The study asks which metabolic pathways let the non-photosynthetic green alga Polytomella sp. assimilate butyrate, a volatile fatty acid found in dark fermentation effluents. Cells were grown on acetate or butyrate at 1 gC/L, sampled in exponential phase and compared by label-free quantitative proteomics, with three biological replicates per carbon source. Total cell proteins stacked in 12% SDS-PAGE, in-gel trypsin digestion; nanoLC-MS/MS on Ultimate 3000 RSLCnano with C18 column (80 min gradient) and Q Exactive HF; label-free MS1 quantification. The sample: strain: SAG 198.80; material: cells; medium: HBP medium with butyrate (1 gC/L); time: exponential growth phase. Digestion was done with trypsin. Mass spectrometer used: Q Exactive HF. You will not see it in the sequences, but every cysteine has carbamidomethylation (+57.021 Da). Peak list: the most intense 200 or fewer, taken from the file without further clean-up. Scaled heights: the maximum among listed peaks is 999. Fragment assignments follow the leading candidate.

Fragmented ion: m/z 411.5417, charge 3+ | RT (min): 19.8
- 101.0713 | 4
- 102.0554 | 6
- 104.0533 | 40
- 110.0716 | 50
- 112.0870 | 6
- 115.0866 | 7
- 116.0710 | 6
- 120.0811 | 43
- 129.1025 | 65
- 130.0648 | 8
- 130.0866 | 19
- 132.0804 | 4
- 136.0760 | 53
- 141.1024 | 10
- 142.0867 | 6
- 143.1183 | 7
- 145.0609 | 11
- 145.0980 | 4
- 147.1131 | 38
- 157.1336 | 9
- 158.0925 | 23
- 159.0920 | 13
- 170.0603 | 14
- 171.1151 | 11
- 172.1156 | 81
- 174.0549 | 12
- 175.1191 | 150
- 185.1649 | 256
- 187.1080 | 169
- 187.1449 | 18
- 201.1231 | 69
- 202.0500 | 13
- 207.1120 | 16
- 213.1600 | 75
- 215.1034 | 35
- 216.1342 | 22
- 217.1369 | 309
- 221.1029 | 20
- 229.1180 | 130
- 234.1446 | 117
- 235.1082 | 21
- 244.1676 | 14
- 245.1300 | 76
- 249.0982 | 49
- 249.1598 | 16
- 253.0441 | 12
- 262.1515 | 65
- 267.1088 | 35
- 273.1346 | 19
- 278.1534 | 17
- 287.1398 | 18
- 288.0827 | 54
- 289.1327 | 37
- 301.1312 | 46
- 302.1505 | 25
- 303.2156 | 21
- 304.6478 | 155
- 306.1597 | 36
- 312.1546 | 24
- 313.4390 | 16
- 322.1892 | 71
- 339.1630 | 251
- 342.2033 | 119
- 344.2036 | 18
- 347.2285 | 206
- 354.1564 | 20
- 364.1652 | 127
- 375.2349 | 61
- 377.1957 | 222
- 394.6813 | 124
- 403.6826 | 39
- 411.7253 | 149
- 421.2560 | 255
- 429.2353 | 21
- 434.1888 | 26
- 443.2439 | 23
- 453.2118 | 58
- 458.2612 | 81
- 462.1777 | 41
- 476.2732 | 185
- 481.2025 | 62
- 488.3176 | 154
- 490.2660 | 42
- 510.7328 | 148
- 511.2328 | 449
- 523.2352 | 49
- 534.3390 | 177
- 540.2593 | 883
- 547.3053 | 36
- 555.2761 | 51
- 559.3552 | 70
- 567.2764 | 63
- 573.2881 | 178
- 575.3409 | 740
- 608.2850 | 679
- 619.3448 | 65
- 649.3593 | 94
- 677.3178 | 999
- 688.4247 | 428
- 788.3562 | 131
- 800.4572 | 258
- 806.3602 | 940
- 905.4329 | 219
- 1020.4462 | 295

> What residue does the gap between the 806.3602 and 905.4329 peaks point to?
gap=99.0727; residue=valine (V); residue mass=99.0684

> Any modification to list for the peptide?
Modifications to report: none.

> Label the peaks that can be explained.
102.0554 [immonium E], 104.0533 [immonium M], 110.0716 [immonium H], 112.0870 [immonium R-NH3], 136.0760 [immonium Y], 158.0925 [y1-NH3], 175.1191 [y1], 185.1649 [a2], 187.1080 [internal-DV-CO], 201.1231 [internal-ID-CO], 207.1120 [internal-YA-CO], 213.1600 [b2], 215.1034 [internal-DV], 229.1180 [internal-ID], 235.1082 [internal-YA], 249.0982 [internal-EH-H2O], 267.1088 [internal-EH], 273.1346 [internal-HY-CO], 289.1327 [y2-NH3], 301.1312 [internal-HY], 306.1597 [y2], 339.1630 [y5(2+)], 377.1957 [y3], 394.6813 [y6-H2O(2+)], 403.6826 [y6(2+)], 481.2025 [internal-DVEH], 510.7328 [y8(2+)], 523.2352 [y4-NH3], 540.2593 [y4], 567.2764 [y9(2+)], 677.3178 [y5], 788.3562 [y6-H2O], 806.3602 [y6], 905.4329 [y7], 1020.4462 [y8]

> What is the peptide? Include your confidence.
VIDVEHYAMR [99%]